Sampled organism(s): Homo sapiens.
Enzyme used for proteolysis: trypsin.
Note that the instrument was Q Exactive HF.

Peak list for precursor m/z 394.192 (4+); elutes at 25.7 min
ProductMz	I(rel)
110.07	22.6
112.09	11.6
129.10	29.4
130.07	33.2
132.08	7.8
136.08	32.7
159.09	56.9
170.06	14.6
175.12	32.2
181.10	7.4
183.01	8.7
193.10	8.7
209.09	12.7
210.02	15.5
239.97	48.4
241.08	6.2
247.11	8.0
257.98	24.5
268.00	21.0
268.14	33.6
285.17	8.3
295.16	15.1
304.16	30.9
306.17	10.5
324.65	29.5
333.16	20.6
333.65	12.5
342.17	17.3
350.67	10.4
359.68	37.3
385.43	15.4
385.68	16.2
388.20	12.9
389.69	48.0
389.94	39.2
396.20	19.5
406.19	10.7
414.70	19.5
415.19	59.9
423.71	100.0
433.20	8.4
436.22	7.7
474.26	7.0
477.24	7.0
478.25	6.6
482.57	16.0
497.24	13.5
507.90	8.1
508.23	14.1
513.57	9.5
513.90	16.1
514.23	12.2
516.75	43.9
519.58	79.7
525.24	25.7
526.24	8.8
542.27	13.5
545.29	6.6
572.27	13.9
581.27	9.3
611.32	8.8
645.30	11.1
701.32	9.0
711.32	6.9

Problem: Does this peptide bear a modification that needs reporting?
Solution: No, none.

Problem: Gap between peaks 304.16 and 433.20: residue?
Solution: The spacing comes out at 129.04. That corresponds to glutamate (E), residue mass 129.04.

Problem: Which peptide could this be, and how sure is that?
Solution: QRQEWQEREER
How sure: high

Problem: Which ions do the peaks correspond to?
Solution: 175.12 y1; 304.16 y2; 433.20 y3; 295.16 y4^2+; 359.68 y5^2+; 423.71 y6^2+; 516.75 y7^2+; 581.27 y8^2+; 645.30 y9^2+; 482.57 y10^3+; 285.17 b2; 542.27 b4; 415.19 y3-18; 701.32 y5-17; 350.67 y5-18^2+; 414.70 y6-18^2+; 508.23 y7-17^2+; 268.14 b2-17; 396.20 b3-17; 525.24 b4-17; 711.32 b5-17; 389.69 precursor-18^4+; 389.94 precursor-17^4+; 112.09 R-17 immonium; 159.09 W immonium

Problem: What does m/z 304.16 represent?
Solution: Peak m/z 304.16 -> y2: the last 2 residues (ER), charge 1+.